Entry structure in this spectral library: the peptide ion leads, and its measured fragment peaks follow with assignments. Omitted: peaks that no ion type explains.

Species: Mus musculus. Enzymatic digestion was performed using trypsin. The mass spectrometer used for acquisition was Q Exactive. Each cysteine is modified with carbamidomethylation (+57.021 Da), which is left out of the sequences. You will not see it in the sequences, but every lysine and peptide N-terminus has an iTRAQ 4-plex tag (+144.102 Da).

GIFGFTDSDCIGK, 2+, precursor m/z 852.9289
120.081  17 <imm F>
133.042  5 <imm C(cam)>
145.108  54 <cleaved tag>
174.135  28 <a1>
202.130  100 <b1>
205.097  5 <internal FG>
217.081  5 <internal TD>
287.220  80 <a2>
291.214  72 <y1>
315.214  79 <b2>
348.236  100 <y2>
363.095  5 <internal SDC>
419.140  5 <internal TDSD>
434.289  34 <a3>
461.321  30 <y3>
462.284  37 <b3>
519.305  42 <b4>
604.327  6 <y4-NH3>
621.350  56 <y4>
638.379  23 <a5>
666.374  13 <b5>
736.376  10 <y5>
749.409  7 <b6-H2O>
823.410  40 <y6>
882.450  11 <b7>
938.439  11 <y7>
1039.485  18 <y8>
1084.507  6 <b9>
1186.544  6 <y9>
1243.574  13 <y10>
1390.634  6 <y11>
1391.637  7 <y11 13C>
Confidence: firm